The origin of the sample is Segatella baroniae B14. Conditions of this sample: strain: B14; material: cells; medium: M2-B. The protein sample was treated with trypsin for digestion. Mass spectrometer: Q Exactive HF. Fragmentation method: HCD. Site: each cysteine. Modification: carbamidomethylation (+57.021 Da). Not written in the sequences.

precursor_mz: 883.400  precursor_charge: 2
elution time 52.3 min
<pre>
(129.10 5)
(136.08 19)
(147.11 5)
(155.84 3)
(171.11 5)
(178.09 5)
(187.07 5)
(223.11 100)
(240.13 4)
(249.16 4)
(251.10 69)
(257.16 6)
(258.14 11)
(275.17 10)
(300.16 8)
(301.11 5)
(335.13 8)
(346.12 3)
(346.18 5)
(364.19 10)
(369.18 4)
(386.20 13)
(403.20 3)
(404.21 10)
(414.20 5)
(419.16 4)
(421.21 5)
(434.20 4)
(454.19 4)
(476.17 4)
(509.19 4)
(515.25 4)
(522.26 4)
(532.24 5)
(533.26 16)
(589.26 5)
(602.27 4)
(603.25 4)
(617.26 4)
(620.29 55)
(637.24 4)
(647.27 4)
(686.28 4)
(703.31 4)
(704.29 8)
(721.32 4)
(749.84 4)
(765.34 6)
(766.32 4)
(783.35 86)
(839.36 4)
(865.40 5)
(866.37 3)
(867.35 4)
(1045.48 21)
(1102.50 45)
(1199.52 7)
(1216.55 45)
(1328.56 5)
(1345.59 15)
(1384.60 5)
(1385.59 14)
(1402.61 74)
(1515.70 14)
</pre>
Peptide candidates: {"SYLGENGYVYSEEQK": 0.99}
PTMs: none
Molecular formula: C78H112N18O29
Monoisotopic mass: 1764.7843 Da
Intensity explained: 93%
Organism: Segatella baroniae
Residues whose order the peaks leave open: S1-Y2, Y8-V9
Ion assignments: y1 (147.11), y2 (275.17), y3 (404.21), y4 (533.26), y5 (620.29), y6 (783.35), y8 (1045.48), y9 (1102.50), y10 (1216.55), y11 (1345.59), y12 (1402.61), y13 (1515.70), b2 (251.10), b3 (364.19), b4 (421.21), b7 (721.32), y1-18 (129.10), y2-18 (257.16), y2-17 (258.14), y3-18 (386.20), y4-18 (515.25), y5-18 (602.27), y6-18 (765.34), y6-17 (766.32), y7-17 (865.40), y10-17 (1199.52), y11-17 (1328.56), y12-18 (1384.60), y12-17 (1385.59), y13-17^2 (749.84), b3-18 (346.18), b4-18 (403.20), b5-18 (532.24), b6-17 (647.27), b7-18 (703.31), b7-17 (704.29), b8-18 (866.37), b8-17 (867.35), a2 (223.11), internal LG (171.11), internal GE (187.07), internal LGE (300.16), internal GEN (301.11), internal NGY (335.13), internal SEE (346.12), internal LGEN (414.20), internal NGYV (434.20), internal YSEE (509.19), Imm-Y (136.08)